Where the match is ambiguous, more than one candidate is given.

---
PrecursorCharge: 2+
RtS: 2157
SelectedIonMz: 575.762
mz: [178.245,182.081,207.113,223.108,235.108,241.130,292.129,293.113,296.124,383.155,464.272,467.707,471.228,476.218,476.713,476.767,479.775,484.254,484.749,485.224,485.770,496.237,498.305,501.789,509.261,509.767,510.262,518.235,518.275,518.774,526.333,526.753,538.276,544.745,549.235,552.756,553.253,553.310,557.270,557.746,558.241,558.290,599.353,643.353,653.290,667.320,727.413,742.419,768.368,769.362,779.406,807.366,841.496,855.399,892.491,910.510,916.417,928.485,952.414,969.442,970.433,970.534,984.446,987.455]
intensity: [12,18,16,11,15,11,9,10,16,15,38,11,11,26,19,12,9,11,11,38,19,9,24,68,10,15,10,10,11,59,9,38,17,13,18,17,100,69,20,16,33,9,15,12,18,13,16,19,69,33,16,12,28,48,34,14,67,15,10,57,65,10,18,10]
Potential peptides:
1. YAFRETSNY [confident, 99%]
Modifications: none | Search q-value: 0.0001 | From protein: Neutrophil collagenase (MMP8, P22894) | Protein positions: 239-247 | Observed mass: 1149.509 Da | Order taken from the database: F3-R4
Marked peaks: 182.081 -> y1, 207.113 -> a2, 235.108 -> b2, 296.124 -> y2, 383.155 -> y3, 476.218 -> b8-H2O²⁺, 476.713 -> b8-NH3²⁺, 485.224 -> b8²⁺, 538.276 -> b4, 667.320 -> b5, 768.368 -> b6, 855.399 -> b7, 916.417 -> y7, 952.414 -> b8-NH3, 969.442 -> b8, 970.433 -> y8-NH3, 987.455 -> y8

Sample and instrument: Sample from Homo sapiens. Recorded for this sample: material: CD34-enriched hematopoietic progenitor cells from mobilized blood; clinical group: benign (no hematological malignancy); extract: HLA class I peptides (W6/32 immunoaffinity); method: nano-LC-MS/MS, Orbitrap Fusion Lumos, CID, positive. Digestion enzyme: none used. Fragmentation by CID.